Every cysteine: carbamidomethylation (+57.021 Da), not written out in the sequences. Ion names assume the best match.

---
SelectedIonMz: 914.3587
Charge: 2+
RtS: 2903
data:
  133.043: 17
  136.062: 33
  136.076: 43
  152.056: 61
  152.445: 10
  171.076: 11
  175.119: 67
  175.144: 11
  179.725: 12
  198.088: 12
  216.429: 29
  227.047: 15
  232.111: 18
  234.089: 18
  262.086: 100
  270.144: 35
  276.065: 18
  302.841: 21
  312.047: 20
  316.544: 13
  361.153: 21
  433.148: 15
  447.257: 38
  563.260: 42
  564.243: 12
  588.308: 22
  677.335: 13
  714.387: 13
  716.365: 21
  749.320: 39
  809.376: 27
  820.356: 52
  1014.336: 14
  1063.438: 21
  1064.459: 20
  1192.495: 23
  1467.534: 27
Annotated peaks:
b(2) 262.086
y(1) 175.119
y(7) 820.356
y(4) 563.260
y(6) 749.320
y(12) 1467.534
y(10) 1192.495
b(3) 361.153
CD internal 276.065
a(2) 234.089
C(cam) immonium 133.043
y(3)-NH3 433.148
Matches:
* TCVCDEGWAGELCDR, 99%
Elemental formula: C72H110N22O28S3; Precursor error: +0.4 ppm; Matched intensity: 45%; Cleavages seen: 7 of 14; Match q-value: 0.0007; Organism: Planoprotostelium fungivorum; Stretches of unproven order: T1-C2, C4-D5, E6-W8, G10-E11, L12-D14

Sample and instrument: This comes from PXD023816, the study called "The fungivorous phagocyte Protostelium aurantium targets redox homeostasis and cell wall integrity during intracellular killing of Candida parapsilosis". Organisms in this study: Lodderomyces parapsilosis and Planoprotostelium fungivorum. Conditions of this sample: material: amoeba trophozoite cytoplasmic granules; medium: 2 mM phosphate buffer with Candida parapsilosis as food; extract: 2% acetic acid extract of membrane pellet, 10 kDa concentrated. Proteins were cut into peptides with trypsin. Instrument: Q Exactive HF.